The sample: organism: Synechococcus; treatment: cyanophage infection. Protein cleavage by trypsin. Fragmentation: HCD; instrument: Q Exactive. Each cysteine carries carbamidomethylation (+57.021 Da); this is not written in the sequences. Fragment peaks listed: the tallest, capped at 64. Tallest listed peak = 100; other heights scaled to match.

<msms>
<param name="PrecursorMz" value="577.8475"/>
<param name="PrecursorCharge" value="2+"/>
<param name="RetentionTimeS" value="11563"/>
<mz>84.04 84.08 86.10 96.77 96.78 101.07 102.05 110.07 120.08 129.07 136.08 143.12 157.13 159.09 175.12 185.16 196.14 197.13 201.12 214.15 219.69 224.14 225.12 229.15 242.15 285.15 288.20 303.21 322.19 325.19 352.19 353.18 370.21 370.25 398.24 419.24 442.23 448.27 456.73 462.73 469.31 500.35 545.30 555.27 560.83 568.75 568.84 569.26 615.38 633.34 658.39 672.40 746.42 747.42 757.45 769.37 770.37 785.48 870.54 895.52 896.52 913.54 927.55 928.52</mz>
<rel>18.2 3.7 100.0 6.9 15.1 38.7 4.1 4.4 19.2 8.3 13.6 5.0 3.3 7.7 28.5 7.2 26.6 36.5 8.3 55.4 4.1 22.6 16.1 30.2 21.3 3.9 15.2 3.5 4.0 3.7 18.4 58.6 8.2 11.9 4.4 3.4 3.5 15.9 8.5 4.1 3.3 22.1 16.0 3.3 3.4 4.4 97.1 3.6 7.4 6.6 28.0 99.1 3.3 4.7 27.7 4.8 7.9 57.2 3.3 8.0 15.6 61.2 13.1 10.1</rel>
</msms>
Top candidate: QIQIGDLVLR
Confidence in the match: confident
Mods: none; Calculated monoisotopic mass: 1153.6819 Da; Error: -1.3 ppm; Bonds covered: 7 of 9; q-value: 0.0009; Measured neutral mass: 1153.680 Da
Peak labels: 84.04 [immonium Q-NH3], 86.10 [immonium L/I], 101.07 [a1+], 175.12 [y1+], 214.15 [a2+], 224.14 [b2-H2O+], 225.12 [b2-NH3+], 242.15 [b2+], 288.20 [y2+], 352.19 [b3-H2O+], 353.18 [b3-NH3+], 370.21 [b3+], 370.25 [y3-NH3+], 448.27 [y8-H2O++], 500.35 [y4+], 568.84 [p-H2O++], 615.38 [y5+], 672.40 [y6+], 785.48 [y7+], 895.52 [y8-H2O+], 896.52 [y8-NH3+], 913.54 [y8+]